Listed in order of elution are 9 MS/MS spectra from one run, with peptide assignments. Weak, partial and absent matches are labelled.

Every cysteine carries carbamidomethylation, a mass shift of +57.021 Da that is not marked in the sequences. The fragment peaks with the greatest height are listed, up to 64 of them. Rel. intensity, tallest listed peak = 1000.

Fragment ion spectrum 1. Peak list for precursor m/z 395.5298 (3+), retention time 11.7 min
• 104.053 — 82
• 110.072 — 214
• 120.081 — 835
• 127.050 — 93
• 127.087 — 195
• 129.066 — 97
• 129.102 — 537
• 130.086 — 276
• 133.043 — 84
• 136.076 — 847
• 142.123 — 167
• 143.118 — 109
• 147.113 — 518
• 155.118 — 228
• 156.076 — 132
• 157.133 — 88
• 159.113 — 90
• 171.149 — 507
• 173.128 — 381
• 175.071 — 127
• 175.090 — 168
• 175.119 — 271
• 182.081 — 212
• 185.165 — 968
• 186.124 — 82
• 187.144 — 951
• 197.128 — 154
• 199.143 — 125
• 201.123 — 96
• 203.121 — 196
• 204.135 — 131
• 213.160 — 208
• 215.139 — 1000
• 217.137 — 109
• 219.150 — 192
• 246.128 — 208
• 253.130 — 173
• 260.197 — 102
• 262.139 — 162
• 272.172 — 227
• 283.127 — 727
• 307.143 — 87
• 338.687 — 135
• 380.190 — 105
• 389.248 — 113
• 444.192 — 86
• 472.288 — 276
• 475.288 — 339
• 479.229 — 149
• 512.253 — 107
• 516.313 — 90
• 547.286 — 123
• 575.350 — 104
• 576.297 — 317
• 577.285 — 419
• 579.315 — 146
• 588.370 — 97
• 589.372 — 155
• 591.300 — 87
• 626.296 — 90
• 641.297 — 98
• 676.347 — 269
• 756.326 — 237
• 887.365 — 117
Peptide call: VVVMDEAHER, probable
Matched intensity: 12%
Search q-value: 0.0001
Peaks accounted for:
- 171.149: a2
- 175.119: y1
- 756.326: y6
- 110.072: immonium H
- 199.143: b2
- 887.365: y7
- 512.253: y4
- 641.297: y5
- 444.192: y7²⁺
- 104.053: immonium M

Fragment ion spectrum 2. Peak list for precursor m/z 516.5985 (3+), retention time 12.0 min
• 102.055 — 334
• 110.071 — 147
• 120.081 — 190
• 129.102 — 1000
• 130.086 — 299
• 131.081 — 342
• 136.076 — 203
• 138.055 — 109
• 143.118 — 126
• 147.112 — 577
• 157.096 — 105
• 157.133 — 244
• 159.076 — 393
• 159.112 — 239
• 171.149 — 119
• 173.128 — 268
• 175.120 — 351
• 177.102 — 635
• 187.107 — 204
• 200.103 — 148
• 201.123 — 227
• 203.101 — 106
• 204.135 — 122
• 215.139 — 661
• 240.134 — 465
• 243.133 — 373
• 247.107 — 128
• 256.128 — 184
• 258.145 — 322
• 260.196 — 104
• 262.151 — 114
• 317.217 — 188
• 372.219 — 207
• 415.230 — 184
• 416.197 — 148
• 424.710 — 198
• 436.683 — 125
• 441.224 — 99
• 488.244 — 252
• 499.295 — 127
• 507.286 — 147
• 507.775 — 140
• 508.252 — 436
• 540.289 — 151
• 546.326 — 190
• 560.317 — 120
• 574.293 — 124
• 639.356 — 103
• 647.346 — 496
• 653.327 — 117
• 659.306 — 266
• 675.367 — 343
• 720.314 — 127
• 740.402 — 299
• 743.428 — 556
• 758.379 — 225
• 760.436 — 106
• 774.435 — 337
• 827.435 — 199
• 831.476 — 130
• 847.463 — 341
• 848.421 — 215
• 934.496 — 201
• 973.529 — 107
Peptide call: LESASSTEPEELKK, probable
Matched intensity: 27%
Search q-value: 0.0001
Peaks accounted for:
- 129.102: y1-H2O
- 215.139: a2
- 147.112: y1
- 743.428: y6
- 243.133: b2
- 102.055: immonium E
- 130.086: y1-NH3
- 372.219: y6²⁺
- 574.293: y10²⁺
- 653.327: y12²⁺

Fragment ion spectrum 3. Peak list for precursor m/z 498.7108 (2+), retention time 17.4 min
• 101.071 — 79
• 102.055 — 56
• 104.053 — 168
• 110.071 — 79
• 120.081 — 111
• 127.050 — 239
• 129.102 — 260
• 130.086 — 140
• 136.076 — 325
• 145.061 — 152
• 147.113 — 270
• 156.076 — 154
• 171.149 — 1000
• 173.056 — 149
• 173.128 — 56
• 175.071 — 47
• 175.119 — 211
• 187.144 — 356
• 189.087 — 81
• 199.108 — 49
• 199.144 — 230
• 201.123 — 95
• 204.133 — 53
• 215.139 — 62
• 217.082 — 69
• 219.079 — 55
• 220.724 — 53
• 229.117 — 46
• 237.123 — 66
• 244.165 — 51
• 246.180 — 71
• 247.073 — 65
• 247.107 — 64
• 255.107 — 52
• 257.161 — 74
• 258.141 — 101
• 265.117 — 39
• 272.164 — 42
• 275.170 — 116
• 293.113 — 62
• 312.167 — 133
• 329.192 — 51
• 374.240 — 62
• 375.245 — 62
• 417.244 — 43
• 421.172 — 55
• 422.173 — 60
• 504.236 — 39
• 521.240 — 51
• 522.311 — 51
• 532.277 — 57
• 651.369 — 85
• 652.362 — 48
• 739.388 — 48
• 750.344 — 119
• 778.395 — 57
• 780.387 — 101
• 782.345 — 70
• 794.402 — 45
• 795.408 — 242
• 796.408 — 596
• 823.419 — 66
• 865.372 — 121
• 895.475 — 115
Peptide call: MDSMDLER, probable
Matched intensity: 11%
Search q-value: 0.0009
Peaks accounted for:
- 175.119: y1
- 104.053: immonium M
- 865.372: y7
- 750.344: y6
- 247.073: b2
- 532.277: y4
- 102.055: immonium E
- 219.079: a2
- 417.244: y3

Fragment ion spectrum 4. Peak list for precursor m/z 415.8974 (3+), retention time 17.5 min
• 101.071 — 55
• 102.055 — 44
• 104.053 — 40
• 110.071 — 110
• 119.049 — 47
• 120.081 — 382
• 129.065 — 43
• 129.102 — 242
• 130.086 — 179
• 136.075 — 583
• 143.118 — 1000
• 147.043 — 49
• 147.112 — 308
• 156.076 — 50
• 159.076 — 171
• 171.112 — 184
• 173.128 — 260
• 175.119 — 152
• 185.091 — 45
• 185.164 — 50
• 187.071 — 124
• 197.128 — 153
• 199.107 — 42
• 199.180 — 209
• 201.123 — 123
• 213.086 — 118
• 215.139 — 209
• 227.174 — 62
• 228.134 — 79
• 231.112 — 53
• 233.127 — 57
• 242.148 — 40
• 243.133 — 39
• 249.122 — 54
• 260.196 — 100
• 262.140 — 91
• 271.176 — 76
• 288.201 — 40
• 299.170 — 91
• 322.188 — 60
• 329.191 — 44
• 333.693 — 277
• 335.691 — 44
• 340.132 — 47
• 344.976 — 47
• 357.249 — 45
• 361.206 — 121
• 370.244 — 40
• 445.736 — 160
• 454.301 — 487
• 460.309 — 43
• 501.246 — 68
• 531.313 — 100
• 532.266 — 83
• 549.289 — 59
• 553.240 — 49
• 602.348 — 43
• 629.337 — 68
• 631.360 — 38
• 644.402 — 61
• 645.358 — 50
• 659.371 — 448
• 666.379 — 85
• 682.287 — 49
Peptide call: LLEPMLHQHK, probable
Matched intensity: 20%
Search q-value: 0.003
Peaks accounted for:
- 147.112: y1
- 129.102: y1-H2O
- 199.180: a2
- 130.086: y1-NH3
- 445.736: y7²⁺
- 110.071: immonium H
- 532.266: y4-NH3
- 501.246: y8-H2O²⁺
- 227.174: b2
- 549.289: y4
- 101.071: immonium Q
- 645.358: y5-NH3
- 102.055: immonium E
- 104.053: immonium M

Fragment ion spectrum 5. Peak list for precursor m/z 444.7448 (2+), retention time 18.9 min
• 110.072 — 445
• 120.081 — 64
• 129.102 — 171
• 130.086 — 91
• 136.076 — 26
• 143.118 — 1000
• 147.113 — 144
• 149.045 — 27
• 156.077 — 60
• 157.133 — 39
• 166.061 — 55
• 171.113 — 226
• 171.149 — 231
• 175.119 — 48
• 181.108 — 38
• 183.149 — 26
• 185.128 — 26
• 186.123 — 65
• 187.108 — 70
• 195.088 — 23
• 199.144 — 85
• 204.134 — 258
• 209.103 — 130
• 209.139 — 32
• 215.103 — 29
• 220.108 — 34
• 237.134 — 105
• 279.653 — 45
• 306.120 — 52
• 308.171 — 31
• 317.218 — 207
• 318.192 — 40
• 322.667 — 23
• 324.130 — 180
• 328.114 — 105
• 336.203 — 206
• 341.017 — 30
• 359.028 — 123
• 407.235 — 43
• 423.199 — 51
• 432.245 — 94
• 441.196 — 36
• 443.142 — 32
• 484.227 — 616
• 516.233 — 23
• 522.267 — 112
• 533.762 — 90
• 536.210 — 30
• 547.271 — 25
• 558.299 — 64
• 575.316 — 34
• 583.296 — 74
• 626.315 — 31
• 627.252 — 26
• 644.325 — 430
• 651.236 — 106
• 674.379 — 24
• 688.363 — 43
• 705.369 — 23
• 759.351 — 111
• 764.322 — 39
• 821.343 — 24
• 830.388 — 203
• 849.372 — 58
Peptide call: DVVTLADR, uncertain / PDM[Oxidation]VILGK, outside chance
More than one sequence is compatible with the scan.
Peaks accounted for under the best match:
- 187.108: a2
- 558.299: y5-NH3
- 175.119: y1
- 279.653: y5-NH3²⁺
- 575.316: y5
- 215.103: b2
- 674.379: y6

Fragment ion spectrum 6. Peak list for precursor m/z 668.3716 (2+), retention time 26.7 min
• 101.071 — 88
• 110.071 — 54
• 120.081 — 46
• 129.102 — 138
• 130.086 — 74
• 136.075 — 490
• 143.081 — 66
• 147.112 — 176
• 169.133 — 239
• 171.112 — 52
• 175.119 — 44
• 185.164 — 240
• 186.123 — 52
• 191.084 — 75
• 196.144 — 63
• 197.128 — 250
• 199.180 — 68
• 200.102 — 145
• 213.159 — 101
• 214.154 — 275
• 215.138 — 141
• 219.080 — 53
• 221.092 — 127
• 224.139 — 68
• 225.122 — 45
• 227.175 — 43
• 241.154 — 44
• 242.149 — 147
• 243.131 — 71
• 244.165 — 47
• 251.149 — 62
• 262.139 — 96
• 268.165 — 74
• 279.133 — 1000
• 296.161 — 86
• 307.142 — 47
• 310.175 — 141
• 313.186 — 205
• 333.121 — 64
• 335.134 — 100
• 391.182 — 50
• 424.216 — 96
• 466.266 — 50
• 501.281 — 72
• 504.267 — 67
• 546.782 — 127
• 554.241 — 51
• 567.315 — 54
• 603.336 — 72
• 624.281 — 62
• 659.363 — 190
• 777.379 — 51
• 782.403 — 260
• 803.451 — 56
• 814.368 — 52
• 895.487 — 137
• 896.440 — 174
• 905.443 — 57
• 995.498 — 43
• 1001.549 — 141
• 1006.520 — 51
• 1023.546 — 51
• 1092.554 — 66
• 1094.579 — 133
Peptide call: QLAQLGSATGVYK, probable
Matched intensity: 39%
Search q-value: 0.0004
Peaks accounted for:
- 136.075: immonium Y
- 214.154: a2
- 782.403: y8
- 313.186: b3
- 659.363: parent-H2O²⁺
- 147.112: y1
- 242.149: b2
- 310.175: y2
- 129.102: y1-H2O
- 895.487: y9
- 1094.579: y11
- 424.216: b4-NH3
- 101.071: a1
- 296.161: b3-NH3
- 130.086: y1-NH3
- 224.139: b2-H2O
- 567.315: y5
- 1023.546: y10
- 1006.520: y10-NH3
- 466.266: y4
- 225.122: b2-NH3

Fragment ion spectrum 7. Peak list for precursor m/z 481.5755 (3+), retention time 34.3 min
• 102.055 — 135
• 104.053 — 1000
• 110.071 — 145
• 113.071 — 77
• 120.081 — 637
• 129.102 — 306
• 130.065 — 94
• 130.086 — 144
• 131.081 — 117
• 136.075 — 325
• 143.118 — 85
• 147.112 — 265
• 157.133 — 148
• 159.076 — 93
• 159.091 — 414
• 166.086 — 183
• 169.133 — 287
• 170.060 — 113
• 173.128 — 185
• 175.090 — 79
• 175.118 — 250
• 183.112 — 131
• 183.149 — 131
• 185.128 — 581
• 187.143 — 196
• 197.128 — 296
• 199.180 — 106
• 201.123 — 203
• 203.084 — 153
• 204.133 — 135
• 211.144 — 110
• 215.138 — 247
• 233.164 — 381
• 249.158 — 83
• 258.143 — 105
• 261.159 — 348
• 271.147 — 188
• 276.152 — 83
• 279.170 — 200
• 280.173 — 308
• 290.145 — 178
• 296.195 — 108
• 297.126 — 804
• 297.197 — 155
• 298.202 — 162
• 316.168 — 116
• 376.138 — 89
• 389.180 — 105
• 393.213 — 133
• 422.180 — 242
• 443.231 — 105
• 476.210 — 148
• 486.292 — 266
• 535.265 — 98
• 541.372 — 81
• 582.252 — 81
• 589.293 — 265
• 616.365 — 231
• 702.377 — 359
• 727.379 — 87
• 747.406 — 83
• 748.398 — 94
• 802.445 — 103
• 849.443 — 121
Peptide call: TDEHVLFDPIEK, probable
Matched intensity: 17%
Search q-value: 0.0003
Peaks accounted for:
- 120.081: immonium F
- 129.102: y1-H2O
- 486.292: y4
- 147.112: y1
- 110.071: immonium H
- 130.086: y1-NH3
- 102.055: immonium E
- 258.143: y2-H2O
- 748.398: y6
- 276.152: y2
- 582.252: b5

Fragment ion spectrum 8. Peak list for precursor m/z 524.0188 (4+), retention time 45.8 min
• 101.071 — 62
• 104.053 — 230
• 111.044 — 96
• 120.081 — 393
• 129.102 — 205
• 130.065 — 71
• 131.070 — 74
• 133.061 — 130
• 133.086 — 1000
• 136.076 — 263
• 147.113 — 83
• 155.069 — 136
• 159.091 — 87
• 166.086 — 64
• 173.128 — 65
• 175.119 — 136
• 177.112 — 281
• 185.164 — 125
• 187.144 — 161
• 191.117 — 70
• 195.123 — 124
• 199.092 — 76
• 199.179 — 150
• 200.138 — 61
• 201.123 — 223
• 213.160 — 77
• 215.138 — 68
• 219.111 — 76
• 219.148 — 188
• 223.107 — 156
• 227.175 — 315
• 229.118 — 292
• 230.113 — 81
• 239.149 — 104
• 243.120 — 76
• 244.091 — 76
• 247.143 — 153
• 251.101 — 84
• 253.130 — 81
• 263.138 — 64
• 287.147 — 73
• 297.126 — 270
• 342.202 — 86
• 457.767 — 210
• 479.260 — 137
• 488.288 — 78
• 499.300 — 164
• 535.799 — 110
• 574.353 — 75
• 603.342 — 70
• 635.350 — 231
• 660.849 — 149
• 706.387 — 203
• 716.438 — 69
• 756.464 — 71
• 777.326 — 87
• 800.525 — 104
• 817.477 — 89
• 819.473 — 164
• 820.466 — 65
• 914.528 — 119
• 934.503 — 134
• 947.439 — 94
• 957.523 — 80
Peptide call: DQTTDLVSYIDSQKPQVR, probable
Matched intensity: 13%
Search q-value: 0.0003
Peaks accounted for:
- 136.076: immonium Y
- 499.300: y4
- 660.849: y11²⁺
- 479.260: y8²⁺
- 175.119: y1
- 535.799: y9²⁺
- 957.523: y8
- 244.091: b2
- 101.071: immonium Q

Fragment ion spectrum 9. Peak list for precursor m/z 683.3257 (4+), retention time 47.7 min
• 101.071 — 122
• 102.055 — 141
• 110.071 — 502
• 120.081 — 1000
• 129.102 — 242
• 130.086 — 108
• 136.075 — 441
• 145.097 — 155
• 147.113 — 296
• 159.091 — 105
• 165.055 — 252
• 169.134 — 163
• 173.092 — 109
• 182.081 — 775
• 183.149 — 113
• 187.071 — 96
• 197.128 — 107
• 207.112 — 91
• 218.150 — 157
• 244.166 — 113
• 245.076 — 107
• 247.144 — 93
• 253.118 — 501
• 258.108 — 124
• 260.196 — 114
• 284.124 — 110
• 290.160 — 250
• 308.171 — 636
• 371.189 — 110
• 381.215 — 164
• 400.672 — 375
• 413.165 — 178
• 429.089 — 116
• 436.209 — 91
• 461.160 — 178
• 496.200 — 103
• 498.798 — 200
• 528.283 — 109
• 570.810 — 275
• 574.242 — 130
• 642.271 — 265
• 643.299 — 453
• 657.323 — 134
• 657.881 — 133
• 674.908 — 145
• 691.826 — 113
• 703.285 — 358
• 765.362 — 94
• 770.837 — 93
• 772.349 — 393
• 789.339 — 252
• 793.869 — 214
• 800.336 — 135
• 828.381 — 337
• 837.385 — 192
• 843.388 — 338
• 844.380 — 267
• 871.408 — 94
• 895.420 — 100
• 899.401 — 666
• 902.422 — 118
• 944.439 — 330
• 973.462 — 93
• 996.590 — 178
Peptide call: GLHPISDANEHNPFGSLTADEFYAK, secure
Matched intensity: 49%
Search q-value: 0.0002
Peaks accounted for:
- 120.081: immonium F
- 308.171: b3
- 110.071: immonium H
- 643.299: b12²⁺
- 136.075: immonium Y
- 772.349: y6
- 843.388: y7
- 828.381: b16-H2O²⁺
- 944.439: y8
- 147.113: y1
- 290.160: b3-H2O
- 129.102: y1-H2O
- 793.869: b15²⁺
- 837.385: b16²⁺
- 381.215: y3
- 218.150: y2
- 145.097: internal TA-CO
- 102.055: immonium E
- 657.323: y5
- 691.826: b13²⁺
- 173.092: internal TA
- 528.283: y4
- 130.086: y1-NH3
- 245.076: internal DE
- 187.071: internal DA
- 765.362: b14²⁺

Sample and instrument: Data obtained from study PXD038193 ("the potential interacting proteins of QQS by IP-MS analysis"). This sample is of Arabidopsis thaliana origin. The protease here was trypsin. For these measurements the instrument was LTQ and fragmentation was done by HCD.